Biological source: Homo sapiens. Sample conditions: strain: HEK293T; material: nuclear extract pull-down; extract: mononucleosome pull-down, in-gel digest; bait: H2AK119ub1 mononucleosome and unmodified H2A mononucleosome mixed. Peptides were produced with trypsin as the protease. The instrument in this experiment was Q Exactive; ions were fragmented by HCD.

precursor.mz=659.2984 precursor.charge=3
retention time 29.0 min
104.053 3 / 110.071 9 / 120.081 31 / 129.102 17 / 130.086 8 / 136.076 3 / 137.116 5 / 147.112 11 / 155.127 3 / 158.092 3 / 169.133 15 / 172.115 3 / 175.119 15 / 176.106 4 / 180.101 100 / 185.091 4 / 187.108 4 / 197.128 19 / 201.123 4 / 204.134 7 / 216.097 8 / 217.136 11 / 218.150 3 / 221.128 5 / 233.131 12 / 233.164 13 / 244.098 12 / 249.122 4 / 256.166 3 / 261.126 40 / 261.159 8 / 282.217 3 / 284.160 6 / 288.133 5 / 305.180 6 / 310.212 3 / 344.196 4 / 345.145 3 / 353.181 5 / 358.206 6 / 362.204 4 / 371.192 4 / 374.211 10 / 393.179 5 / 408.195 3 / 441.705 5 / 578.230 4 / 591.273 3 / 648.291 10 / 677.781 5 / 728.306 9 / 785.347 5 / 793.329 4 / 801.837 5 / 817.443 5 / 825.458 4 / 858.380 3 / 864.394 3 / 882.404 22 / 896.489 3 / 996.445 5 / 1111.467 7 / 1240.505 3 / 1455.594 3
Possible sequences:
- IM(ox)LFTNEDNPHGND(cam)SAK | 0.70
Measured neutral mass: 1974.873 Da
Peak assignments:
104.053 3 imm(M) / 110.071 9 imm(H) / 120.081 31 imm(F) / 129.102 17 y1-18 / 130.086 8 y1-17 / 136.076 3 unassigned / 137.116 5 unassigned / 147.112 11 y1 / 155.127 3 unassigned / 158.092 3 unassigned / 169.133 15 unassigned / 172.115 3 unassigned / 175.119 15 unassigned / 176.106 4 unassigned / 180.101 100 unassigned / 185.091 4 unassigned / 187.108 4 unassigned / 197.128 19 b2-64 / 201.123 4 y2-17 / 204.134 7 unassigned / 216.097 8 int TN / 217.136 11 unassigned / 218.150 3 y2 / 221.128 5 int FT-28 / 233.131 12 a2 / 233.164 13 int LF-28 / 244.098 12 unassigned / 249.122 4 int FT / 256.166 3 unassigned / 261.126 40 b2 / 261.159 8 int LF / 282.217 3 unassigned / 284.160 6 unassigned / 288.133 5 unassigned / 305.180 6 y3 / 310.212 3 b3-64 / 344.196 4 int LFT-18 / 345.145 3 unassigned / 353.181 5 unassigned / 358.206 6 unassigned / 362.204 4 int LFT / 371.192 4 unassigned / 374.211 10 b3 / 393.179 5 y7^2+ / 408.195 3 int M(ox)LF / 441.705 5 y8^2+ / 578.230 4 int PHGND(cam) / 591.273 3 y5 / 648.291 10 y6 / 677.781 5 y12^2+ / 728.306 9 y13^2+ / 785.347 5 y7 / 793.329 4 y14-17^2+ / 801.837 5 y14^2+ / 817.443 5 unassigned / 825.458 4 unassigned / 858.380 3 y15^2+ / 864.394 3 y8-18 / 882.404 22 y8 / 896.489 3 unassigned / 996.445 5 y9 / 1111.467 7 y10 / 1240.505 3 y11 / 1455.594 3 y13